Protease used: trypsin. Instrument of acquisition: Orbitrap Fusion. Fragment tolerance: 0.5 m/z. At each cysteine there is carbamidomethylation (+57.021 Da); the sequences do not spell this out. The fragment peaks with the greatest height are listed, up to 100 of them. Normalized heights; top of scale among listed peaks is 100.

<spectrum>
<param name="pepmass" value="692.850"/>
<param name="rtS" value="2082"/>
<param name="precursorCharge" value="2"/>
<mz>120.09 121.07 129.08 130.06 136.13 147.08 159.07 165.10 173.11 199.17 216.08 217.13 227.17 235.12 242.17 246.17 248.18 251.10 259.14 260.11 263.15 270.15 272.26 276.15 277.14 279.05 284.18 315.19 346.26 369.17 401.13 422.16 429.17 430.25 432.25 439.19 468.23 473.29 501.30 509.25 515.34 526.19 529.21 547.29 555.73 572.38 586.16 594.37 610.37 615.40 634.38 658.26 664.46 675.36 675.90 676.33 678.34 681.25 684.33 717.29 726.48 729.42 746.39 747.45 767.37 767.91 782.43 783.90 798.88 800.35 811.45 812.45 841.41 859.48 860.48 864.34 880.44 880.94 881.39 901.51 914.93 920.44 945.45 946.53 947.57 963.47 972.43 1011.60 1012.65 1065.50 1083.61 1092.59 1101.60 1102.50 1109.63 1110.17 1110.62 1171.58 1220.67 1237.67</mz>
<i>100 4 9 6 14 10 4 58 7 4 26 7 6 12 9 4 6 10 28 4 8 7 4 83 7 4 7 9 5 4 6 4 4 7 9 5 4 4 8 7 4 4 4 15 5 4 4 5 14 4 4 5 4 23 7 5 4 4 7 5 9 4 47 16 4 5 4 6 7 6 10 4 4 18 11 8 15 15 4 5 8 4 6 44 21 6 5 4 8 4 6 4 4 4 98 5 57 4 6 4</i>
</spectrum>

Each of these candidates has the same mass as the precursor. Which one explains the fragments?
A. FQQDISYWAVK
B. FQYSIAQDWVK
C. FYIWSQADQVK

B
Count of matched b and y ions: 6 for A, 16 for B and 5 for C.

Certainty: 99%
What each peak is: {"129.08": "y1-H2O", "136.13": "imm(Y)", "147.08": "y1", "159.07": "imm(W)", "246.17": "y2", "248.18": "a2", "259.14": "b2-NH3", "276.15": "b2", "422.16": "b3-NH3", "430.25": "y7++", "432.25": "y3", "439.19": "b3", "509.25": "b4-NH3", "526.19": "b4", "547.29": "y4", "610.37": "y10-H2O++", "675.36": "y5", "729.42": "y6-NH3", "746.39": "y6", "747.45": "y6 M+1", "841.41": "y7-H2O", "859.48": "y7", "860.48": "y7 M+1", "946.53": "y8", "947.57": "y8 M+1", "1092.59": "y9-NH3", "1109.63": "y9", "1237.67": "y10"}